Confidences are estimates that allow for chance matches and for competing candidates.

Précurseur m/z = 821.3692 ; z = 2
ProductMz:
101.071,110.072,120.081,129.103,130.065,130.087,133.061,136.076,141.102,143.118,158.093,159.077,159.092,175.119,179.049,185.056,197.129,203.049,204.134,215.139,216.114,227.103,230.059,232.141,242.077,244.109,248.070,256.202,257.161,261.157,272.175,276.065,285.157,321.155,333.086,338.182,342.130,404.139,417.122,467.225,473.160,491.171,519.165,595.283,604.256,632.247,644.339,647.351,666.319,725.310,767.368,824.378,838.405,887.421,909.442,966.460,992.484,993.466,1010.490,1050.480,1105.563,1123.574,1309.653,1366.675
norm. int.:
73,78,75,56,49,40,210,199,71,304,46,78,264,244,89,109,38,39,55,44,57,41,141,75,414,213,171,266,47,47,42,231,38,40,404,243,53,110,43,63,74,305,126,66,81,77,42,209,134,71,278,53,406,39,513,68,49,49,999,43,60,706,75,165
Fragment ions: 175.119 is y1+; 338.182 is y2+; 467.225 is y3+; 595.283 is y4+; 666.319 is y5+; 767.368 is y6+; 838.405 is y7+; 909.442 is y8+; 1010.490 is y9+; 1123.574 is y10+; 1309.653 is y11+; 1366.675 is y12+; 276.065 is b2+; 333.086 is b3+; 519.165 is b4+; 632.247 is b5+; 158.093 is y1-NH3+; 321.155 is y2-NH3+; 992.484 is y9-H2O+; 993.466 is y9-NH3+; 1105.563 is y10-H2O+; 248.070 is a2+; 491.171 is a4+; 604.256 is a5+; 197.129 is LT-H2O internal; 215.139 is LT internal; 216.114 is GW-CO internal; 244.109 is GW internal; 404.139 is C[Carbamidomethyl]GW internal; 101.071 is Imm-Q; 136.076 is Imm-Y; 159.092 is Imm-W
Matches:
1) N[Deamidated]C[Carbamidomethyl]GWLTAATAQEYR - firm, 99%
Modified residues: deamidation on N1 and carbamidomethylation on C2
Matched intensity: 68%
Bond coverage: 12 of 13
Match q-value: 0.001

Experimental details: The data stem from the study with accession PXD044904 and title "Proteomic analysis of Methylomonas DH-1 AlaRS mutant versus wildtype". This sample is of Methylomonas sp. origin. Sample conditions: strain: DH-1; material: cells; medium: nitrate mineral salts medium with 20% methane. Proteins were proteolysed with trypsin. Acquisition: HCD on Q Exactive Plus.